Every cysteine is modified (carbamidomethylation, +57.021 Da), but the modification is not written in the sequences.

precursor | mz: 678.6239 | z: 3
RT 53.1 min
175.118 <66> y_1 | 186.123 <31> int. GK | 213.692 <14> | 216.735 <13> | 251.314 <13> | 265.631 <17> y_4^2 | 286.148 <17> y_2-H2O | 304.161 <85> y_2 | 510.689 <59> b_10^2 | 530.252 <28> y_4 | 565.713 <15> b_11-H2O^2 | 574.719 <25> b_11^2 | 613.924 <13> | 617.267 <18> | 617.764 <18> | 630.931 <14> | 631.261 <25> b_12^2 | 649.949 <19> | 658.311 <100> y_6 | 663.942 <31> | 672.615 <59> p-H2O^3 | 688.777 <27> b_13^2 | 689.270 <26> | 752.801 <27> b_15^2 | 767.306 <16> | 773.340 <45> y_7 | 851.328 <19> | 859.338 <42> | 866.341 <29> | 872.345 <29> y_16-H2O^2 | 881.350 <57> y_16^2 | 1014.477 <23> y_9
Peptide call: SGKGTAMAYDQIDGAPEER, carrying a calcium ion in place of two protons (+37.947 Da) at an undetermined site [tentative]
Measured neutral mass: 2032.850 Da

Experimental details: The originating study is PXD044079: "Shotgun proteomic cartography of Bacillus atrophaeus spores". The sample derives from Bacillus atrophaeus ATCC 9372. Sample conditions: strain: ATCC 9372; material: spores; extract: SDS-PAGE single band, trypsin digest. The enzyme used for digestion was trypsin. Data were collected on Q Exactive HF.